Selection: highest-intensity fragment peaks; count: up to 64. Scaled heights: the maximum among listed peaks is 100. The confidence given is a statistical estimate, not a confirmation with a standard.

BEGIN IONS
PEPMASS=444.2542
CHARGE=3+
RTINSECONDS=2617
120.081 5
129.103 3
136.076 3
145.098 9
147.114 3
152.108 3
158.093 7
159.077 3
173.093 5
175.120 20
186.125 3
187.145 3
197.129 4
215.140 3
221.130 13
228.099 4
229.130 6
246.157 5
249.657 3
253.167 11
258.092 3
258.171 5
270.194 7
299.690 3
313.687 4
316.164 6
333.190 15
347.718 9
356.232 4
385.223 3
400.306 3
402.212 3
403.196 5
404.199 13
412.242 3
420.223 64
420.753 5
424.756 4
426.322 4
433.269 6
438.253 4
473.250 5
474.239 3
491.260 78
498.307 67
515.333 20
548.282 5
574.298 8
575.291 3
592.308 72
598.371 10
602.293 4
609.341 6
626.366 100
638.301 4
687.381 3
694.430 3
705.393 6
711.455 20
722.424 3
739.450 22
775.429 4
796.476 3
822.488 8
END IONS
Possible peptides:
  LRLDQLTASSAR | near certain, 99%
PTMs: none
Chemical formula: C55H99N19O19
Calculated mass: 1329.7365 Da
Protein: Glial fibrillary acidic protein (LOC113907962, A0A6J2AXR3)
Taxon: Zalophus californianus
Order not shown by the fragments: L3-D4
Peak annotations: 145.098: internal-TA-CO | 158.093: y1-NH3+ | 159.077: internal-AS | 173.093: internal-TA | 175.120: y1+ | 187.145: internal-LT-CO | 197.129: internal-LT-H2O | 215.140: internal-LT | 229.130: y2-NH3+ | 246.157: y2+ | 249.657: b4++ | 253.167: b2-NH3+ | 270.194: b2+ | 313.687: b5++ | 316.164: y3-NH3+ | 333.190: y3+ | 385.223: internal-RLD | 402.212: y4-H2O+ | 403.196: y4-NH3+ | 412.242: b7-NH3++ | 420.223: y4+ | 420.753: b7++ | 438.253: p-H2O+++ | 473.250: y5-H2O+ | 491.260: y5+ | 498.307: b4+ | 574.298: y6-H2O+ | 592.308: y6+ | 598.371: a5+ | 609.341: y11++ | 626.366: b5+ | 687.381: y7-H2O+ | 705.393: y7+ | 711.455: a6+ | 722.424: b6-NH3+ | 739.450: b6+ | 822.488: b7-H2O+

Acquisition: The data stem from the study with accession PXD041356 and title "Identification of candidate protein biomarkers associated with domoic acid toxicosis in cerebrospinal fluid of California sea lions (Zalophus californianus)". Organism(s): Zalophus californianus. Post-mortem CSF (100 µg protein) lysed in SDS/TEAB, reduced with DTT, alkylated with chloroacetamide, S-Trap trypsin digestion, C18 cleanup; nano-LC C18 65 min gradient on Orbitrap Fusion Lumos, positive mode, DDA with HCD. The sample: material: cerebrospinal fluid; setting: stranded animals in rehabilitation, collected post-mortem. The proteins were cleaved with trypsin. Data acquired on Orbitrap Fusion Lumos.